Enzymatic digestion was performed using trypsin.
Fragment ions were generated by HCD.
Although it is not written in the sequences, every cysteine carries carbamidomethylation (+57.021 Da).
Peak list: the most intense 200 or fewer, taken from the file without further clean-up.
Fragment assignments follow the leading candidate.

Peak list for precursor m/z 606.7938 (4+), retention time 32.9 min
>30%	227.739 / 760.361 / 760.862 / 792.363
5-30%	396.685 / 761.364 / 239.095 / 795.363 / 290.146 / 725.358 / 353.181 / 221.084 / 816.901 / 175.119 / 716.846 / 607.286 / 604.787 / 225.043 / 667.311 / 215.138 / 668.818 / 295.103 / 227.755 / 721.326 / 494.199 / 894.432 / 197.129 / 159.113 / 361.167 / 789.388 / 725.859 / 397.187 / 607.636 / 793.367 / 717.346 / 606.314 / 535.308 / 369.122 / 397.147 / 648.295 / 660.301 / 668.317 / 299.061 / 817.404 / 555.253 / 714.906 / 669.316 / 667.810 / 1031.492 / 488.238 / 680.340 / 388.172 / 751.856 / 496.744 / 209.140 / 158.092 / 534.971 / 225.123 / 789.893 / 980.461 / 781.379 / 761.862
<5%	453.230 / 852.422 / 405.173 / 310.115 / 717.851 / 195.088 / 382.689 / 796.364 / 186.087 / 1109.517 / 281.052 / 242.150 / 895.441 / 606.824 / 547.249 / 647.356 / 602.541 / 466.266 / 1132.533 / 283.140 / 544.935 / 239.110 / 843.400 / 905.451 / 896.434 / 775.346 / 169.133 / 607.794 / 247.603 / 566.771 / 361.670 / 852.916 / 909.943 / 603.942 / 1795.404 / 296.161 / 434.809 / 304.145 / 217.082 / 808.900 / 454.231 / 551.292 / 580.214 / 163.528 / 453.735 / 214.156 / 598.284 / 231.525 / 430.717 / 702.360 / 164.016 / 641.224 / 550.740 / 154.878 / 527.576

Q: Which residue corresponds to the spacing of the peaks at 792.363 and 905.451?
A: The separation is 113.088, consistent with leucine or isoleucine (L/I) at residue mass 113.084.

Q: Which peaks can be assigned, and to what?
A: 760.361 -> y14^2; 760.862 -> y14^2+i; 792.363 -> b8; 396.685 -> b8^2; 761.364 -> y14^2+2i; 795.363 -> y7; 290.146 -> y2; 816.901 -> y15^2; 175.119 -> y1; 716.846 -> y13^2; 667.311 -> y12^2; 721.326 -> b7; 494.199 -> b5; 894.432 -> y8; 361.167 -> b7^2; 397.187 -> b8^2+i; 793.367 -> b8+i; 717.346 -> y13^2+i; 397.147 -> b4; 648.295 -> y6; 668.317 -> y12^2+2i; 817.404 -> y15^2+i; 667.810 -> y12^2+i; 1031.492 -> y9; 388.172 -> b8-NH3^2; 496.744 -> b10^2; 158.092 -> y1-NH3; 761.862 -> y14^2+3i; 453.230 -> b9^2; 852.422 -> y16^2; 405.173 -> y3; 310.115 -> b3; 717.851 -> y13^2+2i; 195.088 -> b2; 796.364 -> y7+i; 186.087 -> internal NA; 895.441 -> y8+i; 547.249 -> y5; 602.541 -> prec-NH3^4; 1132.533 -> y10; 544.935 -> y15^3; 905.451 -> b9; 247.603 -> b5^2; 566.771 -> y10^2; 361.670 -> b7^2+i; 304.145 -> b6^2; 453.735 -> b9^2+i

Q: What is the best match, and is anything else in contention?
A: GHDSPINAISVNSTHVFTAADDR (prob. 0.99)

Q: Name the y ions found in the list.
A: y1, y2, y3, y5, y6, y7, y8, y9, y10, y12, y13, y14, y15 and y16.

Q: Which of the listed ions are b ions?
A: b2, b3, b4, b5, b6, b7, b8, b9 and b10.

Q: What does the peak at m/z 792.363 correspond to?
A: Ion b8 is the peak at m/z 792.363: the first 8 residues (GHDSPINA), charge 1+.